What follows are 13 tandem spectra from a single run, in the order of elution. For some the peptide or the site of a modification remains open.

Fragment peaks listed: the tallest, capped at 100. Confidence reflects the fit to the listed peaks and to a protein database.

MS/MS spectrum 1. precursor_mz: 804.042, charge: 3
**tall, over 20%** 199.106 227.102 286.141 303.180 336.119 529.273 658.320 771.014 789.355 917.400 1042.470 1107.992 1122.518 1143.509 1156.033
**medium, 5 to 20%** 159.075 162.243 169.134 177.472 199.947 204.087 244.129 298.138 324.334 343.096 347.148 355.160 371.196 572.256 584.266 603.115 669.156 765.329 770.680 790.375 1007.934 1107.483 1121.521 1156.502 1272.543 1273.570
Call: VPEASESHATKEPEQMEPEQR isolated at M+1
How sure: probable
Modifications: none
Elemental formula: C99H157N29O39S
Theoretical neutral mass: 2408.0914 Da
Protein: LOW QUALITY PROTEIN: microtubule-associated protein 1A (MAP1A, A0A6J2BBF2)
Protein positions: 2148-2168
Fragment matches: y_2 (303.18); y_4 (529.27); y_5 (658.32); y_6 (789.36); y_7 (917.40); y_9 (1143.51); y_9^2+ (572.26); y_10 (1272.54); y_18^2+ (1042.47); y_20^3+ (770.68); a_2 (169.13); internal-PEA (298.14); internal-PEQ (355.16); y_20^3+ M+1 (771.01)

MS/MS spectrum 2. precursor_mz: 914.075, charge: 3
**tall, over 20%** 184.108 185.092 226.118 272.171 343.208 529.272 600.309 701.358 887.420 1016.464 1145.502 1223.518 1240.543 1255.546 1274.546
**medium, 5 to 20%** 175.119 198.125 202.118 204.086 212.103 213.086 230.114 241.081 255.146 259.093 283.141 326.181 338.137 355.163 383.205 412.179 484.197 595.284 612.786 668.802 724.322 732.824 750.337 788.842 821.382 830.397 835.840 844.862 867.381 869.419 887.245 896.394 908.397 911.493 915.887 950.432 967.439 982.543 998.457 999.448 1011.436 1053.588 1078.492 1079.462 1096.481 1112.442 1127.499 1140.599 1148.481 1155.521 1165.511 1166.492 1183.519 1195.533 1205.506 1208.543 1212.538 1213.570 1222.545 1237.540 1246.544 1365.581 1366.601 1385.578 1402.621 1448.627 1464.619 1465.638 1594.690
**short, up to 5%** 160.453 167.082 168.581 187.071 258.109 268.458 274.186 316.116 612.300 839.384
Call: QTPERPEEESGPQEEEGETAGEAPR isolated at M+1
How sure: secure
Modifications: none
Elemental formula: C110H171N33O49
Theoretical neutral mass: 2738.1903 Da
Protein: Spectrin beta chain (SPTB, A0A6J2AYR9)
Protein positions: 2080-2104
Fragment matches: y_1 (175.12); y_2 (272.17); y_3 (343.21); y_5 (529.27); y_6 (600.31); y_7 (701.36); y_8 (830.40); y_9 (887.42); y_10 (1016.46); y_11 (1145.50); y_12 (1274.55); y_14^2+ (750.34); y_23^2+ (1255.55); b_2 (230.11); b_8 (967.44); b_9 (1096.48); b_10 (1183.52); b_11 (1240.54); b_13 (1465.64); b_14 (1594.69); y_2-NH3 (255.15); y_3-NH3 (326.18); y_9-H2O (869.42); y_10-H2O (998.46); y_11-H2O (1127.50); y_13-NH3 (1385.58); y_23-H2O^2+ (1246.54); b_2-H2O (212.10); b_2-NH3 (213.09); b_5-NH3 (595.28); b_7-NH3 (821.38); b_9-NH3 (1079.46); b_10-H2O (1165.51); b_10-NH3 (1166.49); b_11-H2O (1222.55); b_11-NH3 (1223.52); b_13-NH3 (1448.63); b_13-H2O^2+ (724.32); b_14-H2O^2+ (788.84); a_2 (202.12); a_10 (1155.52); internal-EG (187.07); internal-PQ (226.12); internal-EE-H2O (241.08); internal-QE (258.11); internal-EE (259.09); internal-GPQ (283.14); internal-EEG (316.12); internal-PQE (355.16); internal-PER (383.21); internal-GPQE (412.18)

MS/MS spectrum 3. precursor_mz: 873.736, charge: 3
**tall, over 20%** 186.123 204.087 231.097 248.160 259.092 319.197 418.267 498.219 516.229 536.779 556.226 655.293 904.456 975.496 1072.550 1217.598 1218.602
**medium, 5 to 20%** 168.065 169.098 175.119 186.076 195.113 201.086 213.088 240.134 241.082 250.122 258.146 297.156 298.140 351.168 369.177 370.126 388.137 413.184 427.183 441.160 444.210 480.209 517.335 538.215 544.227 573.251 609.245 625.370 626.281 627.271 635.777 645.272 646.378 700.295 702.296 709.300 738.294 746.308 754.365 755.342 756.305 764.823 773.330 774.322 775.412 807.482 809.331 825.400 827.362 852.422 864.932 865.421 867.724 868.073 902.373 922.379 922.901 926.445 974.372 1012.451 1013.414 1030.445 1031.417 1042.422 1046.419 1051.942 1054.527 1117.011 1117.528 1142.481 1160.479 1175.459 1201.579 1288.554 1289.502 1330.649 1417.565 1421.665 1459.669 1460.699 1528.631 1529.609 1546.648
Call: EEKEEEAEGKEEEPAEEEVVATK isolated at M+1
How sure: secure
Modifications: none
Elemental formula: C108H172N26O49
Theoretical neutral mass: 2617.1766 Da
Protein: Neurofilament medium polypeptide (NEFM, A0A6J2DHG9)
Protein positions: 487-509
Fragment matches: y_2 (248.16); y_3 (319.20); y_4 (418.27); y_5 (517.34); y_6 (646.38); y_7 (775.41); y_8 (904.46); y_9 (975.50); y_10 (1072.55); y_10^2+ (536.78); y_11 (1201.58); y_12 (1330.65); y_13 (1459.67); b_2 (259.09); b_4 (516.23); b_5 (645.27); b_6 (774.32); b_9 (1031.42); b_11 (1288.55); b_12^2+ (709.30); b_13 (1546.65); b_16^2+ (922.38); y_10-H2O (1054.53); b_2-H2O (241.08); b_3-H2O (369.18); b_4-H2O (498.22); b_5-H2O (627.27); b_6-H2O (756.31); b_9-H2O (1013.41); b_10-NH3 (1142.48); b_11-H2O^2+ (635.78); b_12-H2O^2+ (700.30); b_13-H2O (1528.63); b_13-NH3 (1529.61); b_13-H2O^2+ (764.82); b_18-H2O^2+ (1042.42); a_2 (231.10); p-NH3^3+ (867.72); internal-PA (169.10); internal-GK (186.12); internal-EA (201.09); internal-EK-H2O (240.13); internal-EK (258.15); internal-EPA (298.14); internal-EEE-H2O (370.13); internal-EEE (388.14); internal-EEPA (427.18); internal-EGKE (444.21); internal-PAEEE (556.23); internal-PAEEEV (655.29)

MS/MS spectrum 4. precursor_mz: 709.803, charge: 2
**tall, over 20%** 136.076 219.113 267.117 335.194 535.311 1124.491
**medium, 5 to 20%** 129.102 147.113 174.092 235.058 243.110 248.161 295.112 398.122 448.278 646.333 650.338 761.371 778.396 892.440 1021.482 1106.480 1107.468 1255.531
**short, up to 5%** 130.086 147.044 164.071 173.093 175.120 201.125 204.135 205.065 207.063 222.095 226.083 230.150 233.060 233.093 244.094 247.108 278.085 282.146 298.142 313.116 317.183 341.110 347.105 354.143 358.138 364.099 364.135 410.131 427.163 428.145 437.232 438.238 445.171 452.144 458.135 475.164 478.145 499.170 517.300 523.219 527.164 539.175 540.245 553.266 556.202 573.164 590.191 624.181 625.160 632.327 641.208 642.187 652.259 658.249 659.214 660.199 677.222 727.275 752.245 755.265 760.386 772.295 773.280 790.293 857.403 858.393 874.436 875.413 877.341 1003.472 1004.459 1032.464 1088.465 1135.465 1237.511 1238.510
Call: YMCENQDSISTK
How sure: secure
Modifications: none
Elemental formula: C57H91N15O23S2
Theoretical neutral mass: 1417.5854 Da
Protein: Albumin (ALB, A0A6J2DJK1)
Protein positions: 287-298
Fragment matches: y_1 (147.11); y_2 (248.16); y_3 (335.19); y_4 (448.28); y_5 (535.31); y_6 (650.34); y_7 (778.40); y_8 (892.44); y_9 (1021.48); y_10 (1124.49); y_11 (1255.53); b_2 (295.11); b_3 (398.12); b_4 (527.16); b_5 (641.21); y_1-H2O (129.10); y_1-NH3 (130.09); y_2-H2O (230.15); y_3-H2O (317.18); y_5-H2O (517.30); y_6-H2O (632.33); y_7-H2O (760.39); y_7-NH3 (761.37); y_8-H2O (874.44); y_8-NH3 (875.41); y_9-H2O (1003.47); y_9-NH3 (1004.46); y_10-H2O (1106.48); y_10-NH3 (1107.47); y_11-NH3 (1238.51); b_5-NH3 (624.18); b_6-NH3 (752.25); a_2 (267.12); a_4 (499.17); internal-SI (201.13); internal-CE-CO (205.07); internal-MC-CO (207.06); internal-EN-H2O (226.08); internal-CE (233.06); internal-MC (235.06); internal-NQ (243.11); internal-EN (244.09); internal-CEN (347.11); internal-NQD (358.14); internal-MCE (364.10); internal-NQDS (445.17); internal-CENQ (475.16); internal-MCEN (478.15); Imm-Y (136.08)

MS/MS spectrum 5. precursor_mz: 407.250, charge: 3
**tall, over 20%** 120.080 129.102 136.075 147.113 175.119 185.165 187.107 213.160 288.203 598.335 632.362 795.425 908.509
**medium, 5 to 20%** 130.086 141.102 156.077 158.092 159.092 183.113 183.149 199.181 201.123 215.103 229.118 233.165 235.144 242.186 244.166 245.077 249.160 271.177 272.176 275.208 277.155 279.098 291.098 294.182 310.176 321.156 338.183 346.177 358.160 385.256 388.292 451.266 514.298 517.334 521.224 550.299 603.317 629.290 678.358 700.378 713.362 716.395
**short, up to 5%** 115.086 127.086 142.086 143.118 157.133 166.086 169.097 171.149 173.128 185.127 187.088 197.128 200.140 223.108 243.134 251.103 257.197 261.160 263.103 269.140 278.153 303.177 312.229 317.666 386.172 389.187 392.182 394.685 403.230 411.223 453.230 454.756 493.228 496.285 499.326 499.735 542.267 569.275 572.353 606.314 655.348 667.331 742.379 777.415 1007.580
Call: VLVLYDELKK
How sure: uncertain
Other possibilities: VLVLYDEIKK [uncertain]
I/L variants: identical fragment masses.
Fragment matches, assuming the first: y_1 (147.11); y_2 (275.21); y_3 (388.29); y_4 (517.33); y_5 (632.36); y_6 (795.43); y_7 (908.51); y_7^2+ (454.76); y_8 (1007.58); b_2 (213.16); b_3 (312.23); y_1-H2O (129.10); y_1-NH3 (130.09); y_2-H2O (257.20); y_4-H2O (499.33); y_6-H2O (777.42); a_2 (185.17); internal-DEL (358.16); internal-LYD (392.18); internal-LYDE (521.22); Imm-Y (136.08)

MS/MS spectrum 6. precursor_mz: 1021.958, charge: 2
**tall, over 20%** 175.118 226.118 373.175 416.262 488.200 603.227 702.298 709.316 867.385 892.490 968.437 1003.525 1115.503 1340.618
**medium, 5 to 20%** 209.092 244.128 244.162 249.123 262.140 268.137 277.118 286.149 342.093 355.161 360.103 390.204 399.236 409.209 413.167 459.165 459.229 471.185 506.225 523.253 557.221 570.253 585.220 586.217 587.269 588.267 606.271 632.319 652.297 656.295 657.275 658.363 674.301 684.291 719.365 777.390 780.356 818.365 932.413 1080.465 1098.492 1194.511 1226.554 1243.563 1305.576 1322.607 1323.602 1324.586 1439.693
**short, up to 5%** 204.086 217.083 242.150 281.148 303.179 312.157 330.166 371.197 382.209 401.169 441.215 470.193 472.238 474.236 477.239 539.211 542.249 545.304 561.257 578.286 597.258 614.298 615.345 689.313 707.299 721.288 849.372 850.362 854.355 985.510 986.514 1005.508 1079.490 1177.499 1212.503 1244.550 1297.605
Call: DKEDDVPQFTSAGENFDK isolated at M+1
How sure: secure
Modifications: none
Elemental formula: C87H128N22O35
Theoretical neutral mass: 2040.8912 Da
Protein: Cytosol aminopeptidase (LAP3, A0A6J2DK15)
Protein positions: 44-61
Fragment matches: y_2 (262.14); y_3 (409.21); y_4 (523.25); y_5 (652.30); y_6 (709.32); y_7 (780.36); y_8 (867.39); y_9 (968.44); y_10 (1115.50); y_11 (1243.56); y_12 (1340.62); y_13 (1439.69); b_2 (244.13); b_3 (373.18); b_4 (488.20); b_5 (603.23); b_6 (702.30); b_10^2+ (588.27); y_4-NH3 (506.23); y_8-H2O (849.37); y_8-NH3 (850.36); y_12-H2O (1322.61); y_12-NH3 (1323.60); b_2-H2O (226.12); b_3-H2O (355.16); b_4-H2O (470.19); b_5-H2O (585.22); b_6-H2O (684.29); b_11-H2O (1244.55); a_6 (674.30); internal-FT (249.12); internal-DVP (312.16); internal-EDD-H2O (342.09); internal-EDD (360.10); internal-PQFT (474.24)

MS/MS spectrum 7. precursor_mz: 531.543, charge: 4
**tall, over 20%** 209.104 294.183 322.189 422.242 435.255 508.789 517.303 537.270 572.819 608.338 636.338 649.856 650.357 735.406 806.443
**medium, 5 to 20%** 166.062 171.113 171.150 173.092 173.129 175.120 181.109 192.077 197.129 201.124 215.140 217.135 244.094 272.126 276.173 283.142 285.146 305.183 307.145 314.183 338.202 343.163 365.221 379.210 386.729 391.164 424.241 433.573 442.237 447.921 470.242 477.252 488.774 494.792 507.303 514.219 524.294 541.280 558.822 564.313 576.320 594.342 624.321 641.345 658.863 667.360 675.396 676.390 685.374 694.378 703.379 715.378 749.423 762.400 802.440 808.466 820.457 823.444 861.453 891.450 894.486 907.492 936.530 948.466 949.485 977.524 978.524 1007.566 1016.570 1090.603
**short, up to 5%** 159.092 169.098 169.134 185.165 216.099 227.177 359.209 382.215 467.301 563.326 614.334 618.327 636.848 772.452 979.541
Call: AHIGKPAPPFQATAVVDGAFK isolated at M+1
How sure: secure
Modifications: none
Elemental formula: C99H152N26O26
Theoretical neutral mass: 2121.1371 Da
Protein: Peroxiredoxin-2 (PRDX2, A0A6J2CGL1)
Protein positions: 6-26
Fragment matches: y_2 (294.18); y_3 (365.22); y_4 (422.24); y_5 (537.27); y_6 (636.34); y_7 (735.41); y_8 (806.44); y_9 (907.49); y_10 (978.52); b_2 (209.10); b_3 (322.19); b_4 (379.21); b_5 (507.30); b_7 (675.40); b_7^2+ (338.20); b_8 (772.45); b_8^2+ (386.73); b_9^2+ (435.26); b_10 (1016.57); b_10^2+ (508.79); b_11^2+ (572.82); b_11^3+ (382.22); b_12^2+ (608.34); b_13^2+ (658.86); b_14^2+ (694.38); y_2-H2O (276.17); y_6-H2O (618.33); y_14-H2O^2+ (715.38); b_13-H2O^2+ (649.86); b_14-H2O^2+ (685.37); a_2 (181.11); internal-PA (169.10); internal-IG (171.11); internal-AT (173.09); internal-DGA (244.09); internal-VDG (272.13); internal-VDGA (343.16); internal-DGAF (391.16); internal-PPFQ (470.24); internal-PPFQA (541.28); b_13-H2O^2+ M+1 (650.36)

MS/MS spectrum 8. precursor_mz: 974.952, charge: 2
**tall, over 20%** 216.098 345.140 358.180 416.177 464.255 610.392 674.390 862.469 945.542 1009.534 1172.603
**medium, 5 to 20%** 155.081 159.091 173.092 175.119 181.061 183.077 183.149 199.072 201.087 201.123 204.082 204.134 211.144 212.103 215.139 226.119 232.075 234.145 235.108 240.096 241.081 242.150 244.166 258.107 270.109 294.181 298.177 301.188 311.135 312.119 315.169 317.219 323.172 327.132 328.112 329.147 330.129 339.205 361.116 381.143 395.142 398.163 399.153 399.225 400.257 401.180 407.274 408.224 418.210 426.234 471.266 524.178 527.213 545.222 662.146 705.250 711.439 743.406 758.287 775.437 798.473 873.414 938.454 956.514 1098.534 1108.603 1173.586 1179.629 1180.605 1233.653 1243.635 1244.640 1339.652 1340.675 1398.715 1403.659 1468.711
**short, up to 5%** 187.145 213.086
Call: SQEAEC[+57.0215]AYFSTPLM[+15.9949]LGK isolated at M+1
How sure: secure
Modifications: carbamidomethylation on C6 and oxidation on M14
Elemental formula: C84H130N20O29S2
Theoretical neutral mass: 1946.8754 Da
Fragment matches: y_2 (204.13); y_3 (317.22); y_4 (464.26); y_6 (674.39); y_7 (775.44); y_8 (862.47); y_9 (1009.53); y_10 (1172.60); y_11 (1243.64); y_12 (1403.66); b_2 (216.10); b_3 (345.14); b_4 (416.18); b_5 (545.22); b_6 (705.25); y_4-CH4SO (400.26); y_6-CH4SO (610.39); y_7-CH4SO (711.44); y_8-CH4SO (798.47); y_9-CH4SO (945.54); y_10-CH4SO (1108.60); y_13-CH4SO (1468.71); b_2-NH3 (199.07); b_3-H2O (327.13); b_3-NH3 (328.11); b_4-H2O (398.16); b_4-NH3 (399.15); b_5-H2O (527.21); internal-EA-CO (173.09); internal-EA-H2O (183.08); internal-PL-CO (183.15); internal-EA (201.09); internal-PL (211.14); internal-C[+57.0215]A (232.08); internal-AY (235.11); internal-QE-H2O (240.10); internal-QE (258.11); internal-QEA-H2O (311.14); internal-EAE-H2O (312.12); internal-QEA (329.15); internal-EAE (330.13); internal-PLM[+15.9949] (358.18); internal-AEC[+57.0215] (361.12); internal-STPL (399.23); internal-PLM[+15.9949]L (471.27); internal-EC[+57.0215]AY (524.18); y_11 M+1 (1244.64)

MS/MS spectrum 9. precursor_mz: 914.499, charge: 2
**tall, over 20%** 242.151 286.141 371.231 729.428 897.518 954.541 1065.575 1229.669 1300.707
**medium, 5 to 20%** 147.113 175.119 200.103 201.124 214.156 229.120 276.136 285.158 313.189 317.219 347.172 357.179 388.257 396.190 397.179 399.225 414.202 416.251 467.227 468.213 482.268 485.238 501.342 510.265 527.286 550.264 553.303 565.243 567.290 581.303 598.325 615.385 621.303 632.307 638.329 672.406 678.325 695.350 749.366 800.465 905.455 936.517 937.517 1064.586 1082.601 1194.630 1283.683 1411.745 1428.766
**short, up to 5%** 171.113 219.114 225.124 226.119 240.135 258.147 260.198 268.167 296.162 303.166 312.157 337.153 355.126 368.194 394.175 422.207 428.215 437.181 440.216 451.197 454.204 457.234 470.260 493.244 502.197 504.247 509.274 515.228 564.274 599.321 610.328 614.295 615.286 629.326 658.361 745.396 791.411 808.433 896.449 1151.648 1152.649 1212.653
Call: IGDLQAFQGPAGGNLAGLK isolated at M+1
How sure: secure
Modifications: none
Elemental formula: C81H131N23O25
Theoretical neutral mass: 1825.9686 Da
Protein: 4F2 cell-surface antigen heavy chain (SLC3A2, A0A6J2BXZ8)
Protein positions: 129-147
Fragment matches: y_1 (147.11); y_2 (260.20); y_3 (317.22); y_4 (388.26); y_5 (501.34); y_6 (615.39); y_7 (672.41); y_8 (729.43); y_9 (800.47); y_10 (897.52); y_11 (954.54); y_12 (1082.60); y_13 (1229.67); y_14 (1300.71); y_15 (1428.77); b_2 (171.11); b_3 (286.14); b_4 (399.23); b_5 (527.29); b_6 (598.33); b_7 (745.40); y_4-NH3 (371.23); y_11-NH3 (937.52); y_12-NH3 (1065.58); y_13-NH3 (1212.65); y_14-NH3 (1283.68); y_15-NH3 (1411.75); b_5-H2O (509.27); a_3 (258.15); internal-QA (200.10); internal-DL-CO (201.12); internal-LQ-CO (214.16); internal-AF (219.11); internal-GPA (226.12); internal-DL (229.12); internal-LQ (242.15); internal-FQ (276.14); internal-GNL (285.16); internal-LQA (313.19); internal-QAF (347.17); internal-DLQ (357.18); internal-GDLQ (414.20); internal-DLQA (428.22)

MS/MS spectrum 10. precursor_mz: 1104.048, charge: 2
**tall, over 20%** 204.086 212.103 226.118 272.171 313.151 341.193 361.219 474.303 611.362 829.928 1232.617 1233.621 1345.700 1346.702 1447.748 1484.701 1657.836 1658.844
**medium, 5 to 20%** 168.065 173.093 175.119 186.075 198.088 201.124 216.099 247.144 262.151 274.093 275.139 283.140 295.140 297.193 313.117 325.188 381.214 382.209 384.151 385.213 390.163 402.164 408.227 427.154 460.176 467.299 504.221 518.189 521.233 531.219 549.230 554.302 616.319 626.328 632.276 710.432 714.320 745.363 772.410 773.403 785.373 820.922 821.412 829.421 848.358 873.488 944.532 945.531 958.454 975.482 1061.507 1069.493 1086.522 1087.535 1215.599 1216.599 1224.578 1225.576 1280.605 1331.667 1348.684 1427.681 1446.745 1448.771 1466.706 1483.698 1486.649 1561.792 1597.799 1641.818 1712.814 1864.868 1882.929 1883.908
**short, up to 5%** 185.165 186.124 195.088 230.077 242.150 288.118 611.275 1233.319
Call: TADGGFPNTIQC[+57.0215]AYVHLVSR isolated at M+1
How sure: probable
Other possibilities: TADGGFPN[+0.9840]TIQC[+57.0215]AYVHLVSR [outside chance]
A deamidated peptide is hard to tell from a heavier isotope of the unmodified one.
Modifications: carbamidomethylation on C12
Elemental formula: C96H148N28O30S
Theoretical neutral mass: 2205.0637 Da
Protein: Kallikrein-6 (KLK6, A0A6J2EVS8)
Protein positions: 148-167
Fragment matches, assuming the first: y_1 (175.12); y_2 (262.15); y_3 (361.22); y_4 (474.30); y_5 (611.36); y_6 (710.43); y_7 (873.49); y_8 (944.53); y_10 (1232.62); y_11 (1345.70); y_12 (1446.75); y_14 (1657.84); y_14^2+ (829.42); b_2 (173.09); b_3 (288.12); b_5 (402.16); b_6 (549.23); y_9-NH3 (1087.54); y_10-NH3 (1215.60); y_14-NH3^2+ (820.92); b_5-H2O (384.15); b_6-H2O (531.22); a_6 (521.23); internal-DGG (230.08); internal-PNT-H2O (295.14); internal-PNT (313.15); internal-PNTIQC[+57.0215] (714.32); y_14^2+ M+1 (829.93); y_8 M+1 (945.53); y_10-NH3 M+1 (1216.60); y_10 M+1 (1233.62); y_11 M+1 (1346.70); y_12 M+1 (1447.75); y_14 M+1 (1658.84)

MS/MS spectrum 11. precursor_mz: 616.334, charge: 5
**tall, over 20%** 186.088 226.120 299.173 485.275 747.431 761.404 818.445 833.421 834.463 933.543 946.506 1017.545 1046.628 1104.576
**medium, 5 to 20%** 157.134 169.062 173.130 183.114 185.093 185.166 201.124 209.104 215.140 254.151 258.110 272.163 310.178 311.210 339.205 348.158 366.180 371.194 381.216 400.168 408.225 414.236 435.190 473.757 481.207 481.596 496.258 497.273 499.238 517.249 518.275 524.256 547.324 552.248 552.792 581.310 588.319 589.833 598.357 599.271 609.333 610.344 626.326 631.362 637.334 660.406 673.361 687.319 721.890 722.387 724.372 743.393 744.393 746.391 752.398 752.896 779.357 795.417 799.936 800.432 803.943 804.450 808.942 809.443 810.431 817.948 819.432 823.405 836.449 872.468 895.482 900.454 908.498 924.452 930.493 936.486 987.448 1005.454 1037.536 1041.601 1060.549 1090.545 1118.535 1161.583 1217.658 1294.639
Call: KVADALTTAVAHIDDLPGALSALSDLHAYK isolated at M+1
How sure: secure
Modifications: none
Elemental formula: C137H222N36O44
Theoretical neutral mass: 3075.6241 Da
Protein: Hemoglobin subunit alpha (HBA1, A0A6J2EM93)
Protein positions: 62-91
Fragment matches: y_2 (310.18); y_3 (381.22); y_4 (518.28); y_5 (631.36); y_6 (746.39); y_7 (833.42); y_8 (946.51); y_8^2+ (473.76); y_9 (1017.55); y_10 (1104.58); y_10^2+ (552.79); y_11 (1217.66); y_11^2+ (609.33); y_13^2+ (673.36); y_14^2+ (721.89); y_14^3+ (481.60); b_4 (414.24); b_5 (485.28); b_6 (598.36); b_11 (1041.60); b_12^2+ (589.83); b_15^2+ (761.40); b_16^2+ (817.95); b_19^2+ (930.49); b_15-H2O^2+ (752.40); b_15-NH3^2+ (752.90); b_16-H2O^2+ (808.94); internal-PGA (226.12); internal-TAV-H2O (254.15); internal-ADA (258.11); internal-TAV (272.16); internal-LPGA (339.21); internal-HID (366.18); internal-ADAL (371.19); internal-HIDD (481.21); internal-PGALSA (497.27); y_14^2+ M+1 (722.39); b_16-H2O^2+ M+1 (809.44); b_16^2+ M+1 (818.45)

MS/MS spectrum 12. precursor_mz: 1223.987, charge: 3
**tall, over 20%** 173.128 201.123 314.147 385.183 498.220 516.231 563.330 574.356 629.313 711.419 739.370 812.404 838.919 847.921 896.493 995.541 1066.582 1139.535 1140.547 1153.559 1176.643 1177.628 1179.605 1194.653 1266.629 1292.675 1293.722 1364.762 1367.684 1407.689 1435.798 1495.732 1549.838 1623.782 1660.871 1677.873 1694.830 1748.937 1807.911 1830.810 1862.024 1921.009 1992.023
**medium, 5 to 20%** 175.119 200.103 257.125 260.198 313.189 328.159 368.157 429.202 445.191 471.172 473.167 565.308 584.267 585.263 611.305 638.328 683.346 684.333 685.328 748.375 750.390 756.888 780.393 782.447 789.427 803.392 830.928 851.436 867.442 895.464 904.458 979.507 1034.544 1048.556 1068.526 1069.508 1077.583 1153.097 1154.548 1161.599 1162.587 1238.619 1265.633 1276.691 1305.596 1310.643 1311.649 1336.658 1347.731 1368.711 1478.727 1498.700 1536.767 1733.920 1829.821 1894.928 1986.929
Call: SLEDALSQTAHITQQAIIAQNAAVQAVNAHSNILK isolated at M+1
How sure: secure
Modifications: none
Elemental formula: C157H262N48O53
Theoretical neutral mass: 3667.9282 Da
Fragment matches: y_2 (260.20); y_5 (574.36); y_6 (711.42); y_7 (782.45); y_8 (896.49); y_10 (1066.58); y_11 (1194.65); y_12 (1293.72); y_13 (1364.76); y_14 (1435.80); y_15 (1549.84); y_16 (1677.87); y_17 (1748.94); y_18 (1862.02); b_2 (201.12); b_4 (445.19); b_5 (516.23); b_6 (629.31); b_11 (1153.56); b_12 (1266.63); b_13 (1367.68); b_13^2+ (684.33); b_14 (1495.73); b_14^2+ (748.38); b_15 (1623.78); b_15^2+ (812.40); b_16 (1694.83); b_16^2+ (847.92); b_17 (1807.91); b_17^2+ (904.46); b_18 (1921.01); b_19 (1992.02); b_22^2+ (1153.10); y_11-H2O (1176.64); y_11-NH3 (1177.63); y_12-NH3 (1276.69); y_13-NH3 (1347.73); y_16-NH3 (1660.87); y_16-NH3^2+ (830.93); b_5-H2O (498.22); b_6-H2O (611.31); b_14-NH3 (1478.73); b_14-H2O^2+ (739.37); b_15-H2O^2+ (803.39); b_16-H2O^2+ (838.92); b_17-H2O^2+ (895.46); b_23-H2O^2+ (1179.61); a_2 (173.13); internal-QA (200.10); internal-QQ (257.13); internal-QAI (313.19); internal-AQN (314.15); internal-QQA (328.16); internal-AQNA (385.18)

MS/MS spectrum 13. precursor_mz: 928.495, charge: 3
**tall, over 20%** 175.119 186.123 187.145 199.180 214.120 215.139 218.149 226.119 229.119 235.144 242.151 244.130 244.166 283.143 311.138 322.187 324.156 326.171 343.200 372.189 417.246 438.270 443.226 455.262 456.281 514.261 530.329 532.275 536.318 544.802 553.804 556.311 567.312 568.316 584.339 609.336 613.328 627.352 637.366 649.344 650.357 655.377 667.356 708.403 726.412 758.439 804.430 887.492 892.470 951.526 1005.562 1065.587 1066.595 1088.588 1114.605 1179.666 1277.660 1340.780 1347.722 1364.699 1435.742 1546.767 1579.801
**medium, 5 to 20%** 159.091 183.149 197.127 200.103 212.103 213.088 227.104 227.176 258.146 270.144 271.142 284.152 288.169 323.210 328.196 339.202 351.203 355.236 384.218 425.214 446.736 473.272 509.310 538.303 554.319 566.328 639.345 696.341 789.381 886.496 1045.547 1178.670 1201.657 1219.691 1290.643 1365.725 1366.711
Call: AIHLTMPQLTLQ[+0.9840]ASYDLQDLLAQAK
How sure: uncertain
Other possibilities: AIHLTMPQLTLQASYDLQDLLAQAK isolated at M+1 [uncertain]
A deamidated peptide is hard to tell from a heavier isotope of the unmodified one.
Protein: Angiotensinogen (AGT, A0A6J2D9B9)
Protein positions: 367-391
Fragment matches, assuming the first: y_2 (218.15); y_4 (417.25); y_5 (530.33); y_7 (758.44); y_8 (886.50); y_10 (1114.61); y_11 (1277.66); y_11^2+ (639.35); y_12 (1364.70); y_13 (1435.74); b_3 (322.19); b_5 (536.32); b_6 (667.36); b_8 (892.47); b_8^2+ (446.74); b_9 (1005.56); b_10^2+ (553.80); b_11 (1219.69); y_3-H2O (328.20); y_14-H2O (1546.77); y_24-H2O^2+ (1347.72); b_6-H2O (649.34); b_10-H2O (1088.59); b_10-H2O^2+ (544.80); b_11-H2O (1201.66); internal-PQL (339.20); internal-QLTL (456.28)

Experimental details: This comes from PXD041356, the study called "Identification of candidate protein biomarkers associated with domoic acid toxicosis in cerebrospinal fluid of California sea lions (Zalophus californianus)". Organism: Zalophus californianus. Proteomics of cerebrospinal fluid from stranded California sea lions to find candidate biomarkers of domoic acid toxicosis. Animals were grouped as acute toxicosis (n=8), chronic toxicosis (n=19) or no toxicosis (n=13), with 40 post-mortem CSF samples analysed label-free. Peptides were generated by digestion with trypsin. Data were collected on Orbitrap Fusion Lumos.